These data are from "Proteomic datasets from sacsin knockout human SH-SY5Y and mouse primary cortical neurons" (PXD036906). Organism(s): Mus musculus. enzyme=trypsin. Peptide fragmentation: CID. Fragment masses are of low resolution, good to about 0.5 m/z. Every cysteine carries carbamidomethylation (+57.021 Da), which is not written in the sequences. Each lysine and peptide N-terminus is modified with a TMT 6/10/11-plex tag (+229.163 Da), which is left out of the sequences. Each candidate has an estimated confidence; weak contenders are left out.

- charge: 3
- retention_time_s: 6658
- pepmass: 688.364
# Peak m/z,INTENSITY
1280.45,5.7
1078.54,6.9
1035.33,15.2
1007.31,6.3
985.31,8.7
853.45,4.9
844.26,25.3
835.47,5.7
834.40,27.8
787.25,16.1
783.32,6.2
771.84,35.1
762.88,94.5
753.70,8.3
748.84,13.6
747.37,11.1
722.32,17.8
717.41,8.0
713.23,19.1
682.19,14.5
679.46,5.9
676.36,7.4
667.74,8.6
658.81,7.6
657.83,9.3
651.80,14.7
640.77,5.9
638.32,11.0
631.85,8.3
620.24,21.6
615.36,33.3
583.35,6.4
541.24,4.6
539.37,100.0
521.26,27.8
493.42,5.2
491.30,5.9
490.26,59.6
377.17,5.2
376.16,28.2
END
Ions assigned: no ion series assigned
Proposed peptides: unidentified